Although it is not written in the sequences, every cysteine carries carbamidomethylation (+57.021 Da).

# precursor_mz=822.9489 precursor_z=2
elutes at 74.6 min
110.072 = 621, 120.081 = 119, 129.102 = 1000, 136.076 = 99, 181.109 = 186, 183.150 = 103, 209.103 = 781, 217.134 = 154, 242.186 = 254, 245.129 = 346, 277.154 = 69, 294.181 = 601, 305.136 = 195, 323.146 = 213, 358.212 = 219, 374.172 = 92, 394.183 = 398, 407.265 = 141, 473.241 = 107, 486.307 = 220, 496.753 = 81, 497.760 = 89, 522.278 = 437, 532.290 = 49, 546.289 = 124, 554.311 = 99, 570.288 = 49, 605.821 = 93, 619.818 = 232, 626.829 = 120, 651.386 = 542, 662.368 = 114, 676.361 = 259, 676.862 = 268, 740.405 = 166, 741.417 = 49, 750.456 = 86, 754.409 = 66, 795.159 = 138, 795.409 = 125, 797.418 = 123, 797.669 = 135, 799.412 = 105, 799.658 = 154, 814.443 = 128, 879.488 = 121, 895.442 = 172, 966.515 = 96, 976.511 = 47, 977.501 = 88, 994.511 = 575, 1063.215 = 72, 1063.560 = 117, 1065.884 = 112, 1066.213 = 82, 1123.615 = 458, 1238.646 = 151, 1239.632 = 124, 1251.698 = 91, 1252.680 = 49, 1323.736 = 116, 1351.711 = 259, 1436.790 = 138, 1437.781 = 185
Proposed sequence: HANAKPFEVPFLKF [99%]
Mods: none | Calculated monoisotopic mass: 1643.8824 Da | Precursor mass error: +0.5 ppm | Backbone bonds with an ion: 12 of 13 | Protein match: ADP-sugar pyrophosphatase (NUDT5, Q9UKK9) | Residues: 206-219 | Neutral mass: 1643.883 Da | Order not fixed by the main ion series: P6-F7
Peak annotations:
* 294.181 = y2
* 407.265 = y3
* 651.386 = y5
* 750.456 = y6
* 879.488 = y7
* 1123.615 = y9
* 1251.698 = y10
* 1436.790 = y12
* 754.409 = y13++
* 209.103 = b2
* 323.146 = b3
* 394.183 = b4
* 522.278 = b5
* 895.442 = b8
* 994.511 = b9
* 497.760 = b9++
* 546.289 = b10++
* 1238.646 = b11
* 619.818 = b11++
* 1351.711 = b12
* 676.361 = b12++
* 740.405 = b13++
* 277.154 = y2-NH3
* 305.136 = b3-H2O
* 976.511 = b9-H2O
* 181.109 = a2
* 966.515 = a9
* 814.443 = prec-NH3++
* 217.134 = int(PF-CO)
* 242.186 = int(LK)
* 245.129 = int(PF)
* 358.212 = int(PFL)
* 374.172 = int(PFE)
* 473.241 = int(PFEV)
* 486.307 = int(PFLK)
* 570.288 = int(PFEVP)
* 110.072 = Imm-H
* 120.081 = Imm-F
* 676.862 = b12++ 13C
* 1437.781 = y12 13C

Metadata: The sample was obtained from Homo sapiens. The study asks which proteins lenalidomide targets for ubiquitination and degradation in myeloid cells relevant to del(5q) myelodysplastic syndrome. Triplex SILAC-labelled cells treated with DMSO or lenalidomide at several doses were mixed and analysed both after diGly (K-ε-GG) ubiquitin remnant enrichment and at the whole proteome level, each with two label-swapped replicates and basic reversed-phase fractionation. The data were collected using HCD fragmentation.